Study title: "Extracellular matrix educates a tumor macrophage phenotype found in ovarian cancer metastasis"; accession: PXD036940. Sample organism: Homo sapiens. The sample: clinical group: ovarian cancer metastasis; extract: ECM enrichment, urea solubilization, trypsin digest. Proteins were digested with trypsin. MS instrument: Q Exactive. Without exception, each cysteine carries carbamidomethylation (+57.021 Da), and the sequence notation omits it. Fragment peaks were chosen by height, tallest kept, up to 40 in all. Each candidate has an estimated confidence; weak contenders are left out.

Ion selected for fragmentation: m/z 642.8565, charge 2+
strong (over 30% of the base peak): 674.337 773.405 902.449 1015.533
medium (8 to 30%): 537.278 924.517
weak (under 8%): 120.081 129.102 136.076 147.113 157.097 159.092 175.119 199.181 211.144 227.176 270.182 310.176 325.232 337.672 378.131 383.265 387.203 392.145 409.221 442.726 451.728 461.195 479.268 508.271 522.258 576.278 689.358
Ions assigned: 175.119: y(1) +R; 409.221: y(3) +FS; 537.278: y(4) +Q; 674.337: y(5) +H; 337.672: y(5)(2+); 773.405: y(6) +V; 387.203: y(6)(2+); 902.449: y(7) +E; 451.728: y(7)(2+); 1015.533: y(8) +L; 508.271: y(8)(2+); 157.097: b(1) +(carb)-L; 270.182: b(2) +I; 383.265: b(3) +L; 442.726: y(7)-18(2+); 129.102: a(1); 199.181: int. IL-28; 227.176: int. IL; 120.081: immonium F
Ranking:
  (carb)-LILEVHQFSR: probable
Formula: C58H93N17O16
Calculated monoisotopic mass: 1283.6986 Da
Protein's organism: Homo sapiens
Residues the ladder does not order: F8-S9